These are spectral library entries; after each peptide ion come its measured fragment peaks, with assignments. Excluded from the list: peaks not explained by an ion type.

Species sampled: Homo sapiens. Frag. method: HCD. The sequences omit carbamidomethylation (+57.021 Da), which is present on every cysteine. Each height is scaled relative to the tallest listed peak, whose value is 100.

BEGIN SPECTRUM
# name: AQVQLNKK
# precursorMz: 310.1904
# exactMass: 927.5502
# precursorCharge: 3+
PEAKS
(101.071, 39) <immonium Q>
(129.102, 100) <y1-H2O>
(130.086, 27) <y1-NH3>
(147.112, 38) <y1>
(172.107, 7) <a2>
(183.076, 32) <b2-NH3>
(200.102, 32) <b2>
(257.197, 7) <y2-H2O>
(275.207, 23) <y2>
(299.172, 10) <b3>
(307.186, 35) <y5-NH3^2>
(365.233, 13) <y6^2>
(372.223, 14) <y3-NH3>
(389.249, 33) <y3>
(420.751, 29) <y7-NH3^2>
(502.334, 48) <y4>
(613.367, 33) <y5-NH3>
(630.392, 23) <y5>
END SPECTRUM
Probability: 99%

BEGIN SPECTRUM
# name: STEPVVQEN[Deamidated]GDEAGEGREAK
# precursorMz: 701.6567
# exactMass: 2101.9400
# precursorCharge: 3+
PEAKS
(102.056, 15) <immonium E>
(129.103, 8) <y1-H2O>
(147.113, 7) <y1>
(161.092, 14) <a2>
(169.134, 22) <int PV-CO>
(171.077, 54) <b2-H2O>
(189.087, 16) <b2>
(197.129, 26) <int PV>
(218.150, 8) <y2>
(228.134, 5) <int VQ>
(258.108, 2) <int QE>
(296.198, 9) <int PVV>
(300.120, 33) <b3-H2O>
(318.132, 4) <b3>
(424.256, 4) <int PVVQ>
(473.733, 4) <y9^2>
(559.762, 8) <y11^2>
(560.319, 8) <y5>
(595.947, 42) <y17^3>
(617.270, 7) <y12^2>
(668.328, 7) <int PVVQEN[Deamidated]>
(672.787, 6) <y13-H2O^2>
(681.796, 10) <y13^2>
(736.818, 11) <y14-H2O^2>
(737.312, 20) <y14-NH3^2>
(745.819, 21) <y14^2>
(786.353, 2) <y15-H2O^2>
(795.357, 45) <y15^2>
(817.412, 7) <y8>
(844.894, 11) <y16^2>
(884.404, 5) <y17-H2O^2>
(893.419, 100) <y17^2>
(946.467, 8) <y9>
(948.923, 6) <y18-H2O^2>
(949.441, 7) <y18-NH3^2>
(957.941, 9) <y18^2>
(1118.512, 11) <y11>
(1233.512, 4) <y12>
(1362.567, 5) <y13>
(1490.625, 2) <y14>
END SPECTRUM
Probability: 99%